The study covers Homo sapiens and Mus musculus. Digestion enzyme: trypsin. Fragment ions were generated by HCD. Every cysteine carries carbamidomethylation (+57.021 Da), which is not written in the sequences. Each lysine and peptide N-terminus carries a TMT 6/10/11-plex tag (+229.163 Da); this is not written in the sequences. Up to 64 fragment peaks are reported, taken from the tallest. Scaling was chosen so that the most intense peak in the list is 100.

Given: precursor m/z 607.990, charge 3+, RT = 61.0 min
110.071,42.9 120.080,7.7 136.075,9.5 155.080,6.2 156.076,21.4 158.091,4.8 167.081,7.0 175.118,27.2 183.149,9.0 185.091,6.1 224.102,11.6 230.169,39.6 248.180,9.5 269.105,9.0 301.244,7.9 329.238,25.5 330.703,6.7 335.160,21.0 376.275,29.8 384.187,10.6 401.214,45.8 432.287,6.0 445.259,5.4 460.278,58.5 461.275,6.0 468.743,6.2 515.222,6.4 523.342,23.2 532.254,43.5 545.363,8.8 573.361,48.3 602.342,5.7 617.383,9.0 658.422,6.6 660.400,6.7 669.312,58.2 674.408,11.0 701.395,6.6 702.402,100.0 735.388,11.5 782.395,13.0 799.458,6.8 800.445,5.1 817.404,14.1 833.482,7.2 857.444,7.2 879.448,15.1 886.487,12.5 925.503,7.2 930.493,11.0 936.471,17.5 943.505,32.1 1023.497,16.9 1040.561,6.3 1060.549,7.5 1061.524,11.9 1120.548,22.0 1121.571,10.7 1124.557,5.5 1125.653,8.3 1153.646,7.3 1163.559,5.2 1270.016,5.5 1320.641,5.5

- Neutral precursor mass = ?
  First m/z − 1.00728, then × 3: 1820.948 Da.

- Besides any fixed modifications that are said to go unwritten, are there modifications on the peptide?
  No modification to report.

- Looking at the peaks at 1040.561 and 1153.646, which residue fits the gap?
  Difference 113.085, in line with leucine or isoleucine (L/I) (residue mass 113.084).

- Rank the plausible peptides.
  VMIEPSGPIHMPER
Confidence: 99%

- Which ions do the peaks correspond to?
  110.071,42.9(imm(H)) 120.080,7.7(none) 136.075,9.5(none) 155.080,6.2(int GP) 156.076,21.4(none) 158.091,4.8(y1-NH3) 167.081,7.0(int PS-H2O) 175.118,27.2(y1) 183.149,9.0(none) 185.091,6.1(int PS) 224.102,11.6(none) 230.169,39.6(tag ion) 248.180,9.5(none) 269.105,9.0(int HM) 301.244,7.9(a1) 329.238,25.5(b1) 330.703,6.7(none) 335.160,21.0(y5^2) 376.275,29.8(none) 384.187,10.6(y3-NH3) 401.214,45.8(y3) 432.287,6.0(a2) 445.259,5.4(none) 460.278,58.5(b2) 461.275,6.0(none) 468.743,6.2(none) 515.222,6.4(y4-NH3) 523.342,23.2(none) 532.254,43.5(y4) 545.363,8.8(a3) 573.361,48.3(b3) 602.342,5.7(none) 617.383,9.0(none) 658.422,6.6(none) 660.400,6.7(none) 669.312,58.2(y5) 674.408,11.0(a4) 701.395,6.6(none) 702.402,100.0(b4) 735.388,11.5(none) 782.395,13.0(y6) 799.458,6.8(b5) 800.445,5.1(none) 817.404,14.1(none) 833.482,7.2(none) 857.444,7.2(none) 879.448,15.1(y7) 886.487,12.5(b6) 925.503,7.2(b7-H2O) 930.493,11.0(none) 936.471,17.5(y8) 943.505,32.1(b7) 1023.497,16.9(y9) 1040.561,6.3(b8) 1060.549,7.5(none) 1061.524,11.9(none) 1120.548,22.0(y10) 1121.571,10.7(none) 1124.557,5.5(none) 1125.653,8.3(a9) 1153.646,7.3(b9) 1163.559,5.2(none) 1270.016,5.5(none) 1320.641,5.5(none)